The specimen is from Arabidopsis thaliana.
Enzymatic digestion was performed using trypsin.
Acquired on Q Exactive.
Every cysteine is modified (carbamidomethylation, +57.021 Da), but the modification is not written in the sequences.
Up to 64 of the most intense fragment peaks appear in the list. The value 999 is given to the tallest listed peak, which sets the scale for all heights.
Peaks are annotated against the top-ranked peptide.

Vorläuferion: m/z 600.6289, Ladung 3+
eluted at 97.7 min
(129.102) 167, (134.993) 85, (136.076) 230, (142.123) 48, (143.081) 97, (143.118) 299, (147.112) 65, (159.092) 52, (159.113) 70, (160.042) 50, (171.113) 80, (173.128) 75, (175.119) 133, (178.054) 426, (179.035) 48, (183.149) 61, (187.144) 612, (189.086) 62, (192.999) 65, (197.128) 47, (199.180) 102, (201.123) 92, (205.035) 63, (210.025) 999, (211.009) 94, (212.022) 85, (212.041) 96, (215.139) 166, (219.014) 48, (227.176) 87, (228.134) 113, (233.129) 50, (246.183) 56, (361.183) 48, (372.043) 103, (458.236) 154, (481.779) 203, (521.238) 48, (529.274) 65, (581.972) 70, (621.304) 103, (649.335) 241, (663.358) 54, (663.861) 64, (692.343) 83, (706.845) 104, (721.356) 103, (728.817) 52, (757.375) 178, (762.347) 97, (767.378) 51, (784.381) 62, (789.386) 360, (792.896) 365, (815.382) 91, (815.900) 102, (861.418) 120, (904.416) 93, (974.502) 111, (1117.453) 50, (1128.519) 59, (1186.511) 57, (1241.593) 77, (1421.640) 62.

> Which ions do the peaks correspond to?
y1+ +R = 175.119, y3+ +AD = 361.183, y4+ +P = 458.236, y5+ +A = 529.274, y6+ +Y = 692.343, y7+ +P = 789.386, y8+ +D = 904.416, y9++ +H = 521.238, y10+ +S = 1128.519, y11+ +I = 1241.593, y11++ = 621.304, y13++ +TV = 721.356, y15++ +GM = 815.382, b2+ +GL = 171.113, b3+ +G = 228.134, a2+ = 143.118, Imm-Y = 136.076

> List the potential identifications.
1. GLGMTVISHDPYAPADR (0.99)